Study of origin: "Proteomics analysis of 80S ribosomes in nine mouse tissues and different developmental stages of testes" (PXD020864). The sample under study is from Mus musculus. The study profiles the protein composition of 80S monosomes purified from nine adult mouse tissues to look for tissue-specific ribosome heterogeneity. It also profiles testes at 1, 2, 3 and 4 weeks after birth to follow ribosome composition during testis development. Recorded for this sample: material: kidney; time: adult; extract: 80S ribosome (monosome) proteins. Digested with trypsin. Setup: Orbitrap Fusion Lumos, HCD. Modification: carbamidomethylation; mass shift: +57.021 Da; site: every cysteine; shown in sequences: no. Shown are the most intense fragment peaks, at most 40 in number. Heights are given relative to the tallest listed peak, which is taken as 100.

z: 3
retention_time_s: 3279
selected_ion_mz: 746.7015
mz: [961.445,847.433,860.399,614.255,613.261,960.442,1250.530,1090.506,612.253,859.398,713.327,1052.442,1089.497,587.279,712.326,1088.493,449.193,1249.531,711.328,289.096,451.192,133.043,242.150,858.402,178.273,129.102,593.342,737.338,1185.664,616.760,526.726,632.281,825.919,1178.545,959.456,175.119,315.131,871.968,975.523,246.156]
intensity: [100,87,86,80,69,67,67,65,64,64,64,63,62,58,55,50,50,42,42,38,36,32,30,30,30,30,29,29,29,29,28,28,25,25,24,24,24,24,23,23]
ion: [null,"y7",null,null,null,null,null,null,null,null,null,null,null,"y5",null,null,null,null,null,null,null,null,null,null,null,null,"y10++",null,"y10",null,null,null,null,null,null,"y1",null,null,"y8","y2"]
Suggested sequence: [Carbamyl]-MMNGRPGHEPLKFLPDEAR
Confidence in the match: doubtful